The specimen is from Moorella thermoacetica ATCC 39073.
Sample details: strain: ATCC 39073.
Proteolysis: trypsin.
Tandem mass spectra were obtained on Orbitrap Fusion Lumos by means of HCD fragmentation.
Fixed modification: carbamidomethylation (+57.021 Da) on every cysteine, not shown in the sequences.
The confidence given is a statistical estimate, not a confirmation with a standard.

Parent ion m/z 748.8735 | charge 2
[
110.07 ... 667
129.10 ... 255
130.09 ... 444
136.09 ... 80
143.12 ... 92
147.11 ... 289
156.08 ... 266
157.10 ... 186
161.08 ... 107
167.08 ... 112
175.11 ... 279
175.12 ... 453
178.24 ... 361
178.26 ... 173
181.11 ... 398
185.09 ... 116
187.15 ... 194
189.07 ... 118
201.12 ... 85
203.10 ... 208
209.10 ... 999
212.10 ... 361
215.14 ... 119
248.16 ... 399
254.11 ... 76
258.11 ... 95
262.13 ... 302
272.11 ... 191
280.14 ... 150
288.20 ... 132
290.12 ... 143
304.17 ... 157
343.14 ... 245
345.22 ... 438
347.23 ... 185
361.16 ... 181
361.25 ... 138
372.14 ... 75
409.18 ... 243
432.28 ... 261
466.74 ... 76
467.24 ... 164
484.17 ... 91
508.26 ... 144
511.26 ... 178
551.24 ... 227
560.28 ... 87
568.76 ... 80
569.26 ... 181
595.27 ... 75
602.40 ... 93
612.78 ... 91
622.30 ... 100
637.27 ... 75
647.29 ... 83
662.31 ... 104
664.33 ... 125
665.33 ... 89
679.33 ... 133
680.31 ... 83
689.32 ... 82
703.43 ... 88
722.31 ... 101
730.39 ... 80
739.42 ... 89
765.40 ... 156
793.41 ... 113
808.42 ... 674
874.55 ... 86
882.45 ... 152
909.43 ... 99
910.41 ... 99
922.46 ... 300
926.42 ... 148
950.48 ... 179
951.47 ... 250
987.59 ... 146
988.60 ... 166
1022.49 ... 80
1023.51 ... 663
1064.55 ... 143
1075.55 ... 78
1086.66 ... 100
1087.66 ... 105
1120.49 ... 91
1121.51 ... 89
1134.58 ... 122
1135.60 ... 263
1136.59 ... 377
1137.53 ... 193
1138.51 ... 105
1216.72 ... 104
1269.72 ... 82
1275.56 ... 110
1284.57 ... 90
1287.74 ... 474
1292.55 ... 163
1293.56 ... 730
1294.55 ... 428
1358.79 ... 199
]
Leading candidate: GMTAITNPTVNSYK, probability 0.99
Chemical formula: C64H105N17O22S
Precursor error: -1.1 ppm
Matched intensity: 22%
Bonds covered: 8 of 13
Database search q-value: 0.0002
Measured neutral mass: 1495.732 Da
Order taken from the database: G1-M2, P8-V10, N11-Y13
Assigned peaks:
| m/z | ion |
|---|---|
| 129.10 | y1-H2O |
| 130.09 | y1-NH3 |
| 147.11 | y1 |
| 161.08 | a2 |
| 189.07 | b2 |
| 272.11 | b3-H2O |
| 290.12 | b3 |
| 343.14 | b4-H2O |
| 361.16 | b4 |
| 511.26 | y4 |
| 560.28 | y10-NH3++ |
| 662.31 | int. PTVNSY |
| 689.32 | b7 |
| 808.42 | y7 |
| 922.46 | y8 |
| 1023.51 | y9 |
| 1136.59 | y10 |
Further peaks fit a co-eluting peptide: HAAEVNGLTGIALTK [z=2] - b2 209.10, y2 248.16, b3 280.14, y3 361.25, b4 409.18, y4 432.28, b5 508.26, b6 622.30, b10 950.48, y10 987.59, y11 1086.66